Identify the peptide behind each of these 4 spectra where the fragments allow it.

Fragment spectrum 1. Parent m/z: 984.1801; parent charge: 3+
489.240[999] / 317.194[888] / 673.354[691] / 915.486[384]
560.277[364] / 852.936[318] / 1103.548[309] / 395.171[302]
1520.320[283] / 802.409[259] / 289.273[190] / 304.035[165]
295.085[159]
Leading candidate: VGAGAPVYM(ox)AAVLEYLTAEILELAGN(deam)AAR
Confidence: 0.85
Error: +0.9 ppm | Observed mass: 2949.518 Da
Fragment matches: 317.194 y3, 489.240 y5, 560.277 y6, 673.354 y7, 802.409 y8, 915.486 y9, 1103.548 b12

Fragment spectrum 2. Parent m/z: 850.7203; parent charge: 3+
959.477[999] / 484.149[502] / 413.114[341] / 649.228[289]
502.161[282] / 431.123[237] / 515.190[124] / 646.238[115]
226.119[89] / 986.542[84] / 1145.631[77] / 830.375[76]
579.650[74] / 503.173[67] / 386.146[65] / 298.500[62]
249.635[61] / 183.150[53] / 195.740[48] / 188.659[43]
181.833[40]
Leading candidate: C(pyrocam)GETAFIAPQC(cam)EMIPIEWVC(cam)R
Confidence: 0.35
Observed mass: 2549.139 Da
Fragment matches: 226.119 internal PQ, 386.146 internal PQC(cam), 413.114 b4-H2O, 431.123 b4, 484.149 b5-H2O, 502.161 b5, 515.190 internal PQC(cam)E, 649.228 b6, 959.477 y7

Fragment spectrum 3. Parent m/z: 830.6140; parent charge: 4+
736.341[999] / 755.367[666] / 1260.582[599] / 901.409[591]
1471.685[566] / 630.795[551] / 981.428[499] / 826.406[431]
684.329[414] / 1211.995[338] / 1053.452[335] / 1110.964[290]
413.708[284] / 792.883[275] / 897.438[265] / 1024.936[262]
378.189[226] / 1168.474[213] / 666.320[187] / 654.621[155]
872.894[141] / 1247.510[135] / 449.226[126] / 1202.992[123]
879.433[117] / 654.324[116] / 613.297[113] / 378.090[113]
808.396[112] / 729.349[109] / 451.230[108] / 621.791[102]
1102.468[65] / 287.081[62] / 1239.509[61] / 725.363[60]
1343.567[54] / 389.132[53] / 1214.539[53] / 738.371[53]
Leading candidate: TPGAAASGAAAASDDGSC(cam)GC(cam)LPNPGTFEEC(cam)HRK
Confidence: 0.65
Next best: PTGAAASGAAAASDDGSC(cam)GC(cam)LPNPGTFEEC(cam)HRK 0.10
Observed mass: 3318.427 Da
Fragment matches (top candidate): 378.090 internal C(cam)GC(cam), 389.132 internal ASDD, 451.230 b6-H2O, 613.297 b8, 621.791 y10-H2O^2, 630.795 y10^2, 654.621 y16^3, 666.320 b9-H2O, 684.329 b9, 729.349 y5, 736.341 y12^2, 755.367 b10, 792.883 y13^2, 808.396 b11-H2O, 826.406 b11, 872.894 y14^2, 879.433 b12-H2O, 897.438 b12, 901.409 y15^2, 981.428 y16^2, 1024.936 y17^2, 1053.452 y18^2, 1102.468 y19-NH3^2, 1110.964 y19^2, 1168.474 y20^2, 1202.992 y21-H2O^2, 1211.995 y21^2, 1214.539 b15, 1247.510 y22^2, 1260.582 y10, 1471.685 y12

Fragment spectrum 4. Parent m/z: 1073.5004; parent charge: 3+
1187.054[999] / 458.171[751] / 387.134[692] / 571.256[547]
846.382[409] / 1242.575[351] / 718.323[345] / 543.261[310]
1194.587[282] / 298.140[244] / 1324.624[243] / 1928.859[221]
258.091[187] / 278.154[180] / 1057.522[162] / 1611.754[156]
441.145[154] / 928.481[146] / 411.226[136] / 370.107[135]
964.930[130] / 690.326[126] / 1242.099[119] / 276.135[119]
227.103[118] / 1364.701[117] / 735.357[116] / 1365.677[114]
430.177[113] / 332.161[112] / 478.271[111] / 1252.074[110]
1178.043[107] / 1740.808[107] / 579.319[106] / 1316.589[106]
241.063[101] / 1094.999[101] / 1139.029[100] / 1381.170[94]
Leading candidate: C(cam)PEALFQPSFLGMESC(cam)GIHETTFTSIMK
Confidence: 0.75
Observed mass: 3217.479 Da
Fragment matches: 227.103 internal PE, 258.091 b2, 276.135 internal FQ, 278.154 y2, 298.140 internal PEA, 332.161 internal PSF, 387.134 b3, 411.226 internal PEAL, 430.177 a4, 458.171 b4, 478.271 y4, 543.261 a5, 571.256 b5, 579.319 y5, 690.326 a6, 718.323 b6, 846.382 b7, 928.481 y8, 964.930 y17^2, 1057.522 y9, 1094.999 y19^2, 1178.043 y21-H2O^2, 1187.054 y21^2, 1194.587 y10, 1242.575 y22-NH3^2, 1324.624 y23^2, 1364.701 y12, 1381.170 y24^2, 1611.754 y14, 1740.808 y15, 1928.859 y17

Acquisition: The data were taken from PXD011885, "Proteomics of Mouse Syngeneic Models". The sample was sourced from Mus musculus. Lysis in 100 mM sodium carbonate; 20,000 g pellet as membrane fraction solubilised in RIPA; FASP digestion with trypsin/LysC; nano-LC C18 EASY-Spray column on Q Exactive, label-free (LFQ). Digestion was done with trypsin. MS instrument: Q Exactive | fragmentation: HCD.